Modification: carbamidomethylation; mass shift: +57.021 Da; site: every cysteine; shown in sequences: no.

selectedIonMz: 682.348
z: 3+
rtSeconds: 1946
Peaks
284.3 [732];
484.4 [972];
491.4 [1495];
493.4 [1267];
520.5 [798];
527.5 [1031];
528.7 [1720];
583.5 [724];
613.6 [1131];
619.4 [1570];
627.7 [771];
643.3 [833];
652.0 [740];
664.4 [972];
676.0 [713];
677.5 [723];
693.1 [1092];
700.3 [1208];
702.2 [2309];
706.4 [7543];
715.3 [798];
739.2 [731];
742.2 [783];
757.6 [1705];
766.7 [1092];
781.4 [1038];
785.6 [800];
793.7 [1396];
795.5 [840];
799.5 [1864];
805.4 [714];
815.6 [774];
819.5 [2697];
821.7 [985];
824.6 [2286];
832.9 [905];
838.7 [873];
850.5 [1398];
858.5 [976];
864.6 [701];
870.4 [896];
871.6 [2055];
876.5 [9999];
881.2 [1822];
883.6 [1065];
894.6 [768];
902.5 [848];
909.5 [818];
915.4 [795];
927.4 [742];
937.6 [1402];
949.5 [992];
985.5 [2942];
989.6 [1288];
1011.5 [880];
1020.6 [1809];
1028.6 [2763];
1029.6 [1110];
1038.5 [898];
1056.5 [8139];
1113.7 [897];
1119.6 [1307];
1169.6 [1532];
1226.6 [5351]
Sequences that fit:
1) GFTQHEVADALGISQSAVSK, probability 0.99
Elemental formula: C88H141N25O31; Calculated mass: 2044.0225 Da; Explained intensity: 53%; Bonds covered: 11 of 19; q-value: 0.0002; Precursor neutral mass: 2044.022 Da; Residues whose order the peaks leave open: G1-E6, A17-K20
Marked peaks:
mz,ion
491.4,y(5)
493.4,b(9)^2
528.7,b(10)^2
619.4,y(6)
664.4,y(14)-H2O^2
700.3,b(6)
706.4,y(7)
781.4,b(7)-H2O
799.5,b(7)
819.5,y(8)
821.7,b(16)^2
858.5,y(9)-H2O
870.4,b(8)
876.5,y(9)
985.5,b(9)
989.6,y(10)
1038.5,b(10)-H2O
1056.5,b(10)
1169.6,b(11)
1226.6,b(12)

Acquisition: Sample conditions: run type: fraction series; organism: Candidatus Nanohaloarchaeum antarcticus with Halorubrum lacusprofundi (enrichment co-culture); material: cells (whole cell protein extract); extract: SDS-PAGE gel slice, in-gel trypsin digest; fraction: gel slice below 52 kDa. The enzyme used for digestion was trypsin. These spectra were measured on Orbitrap Fusion Lumos. The fragment scans are low resolution (about ±0.5 m/z).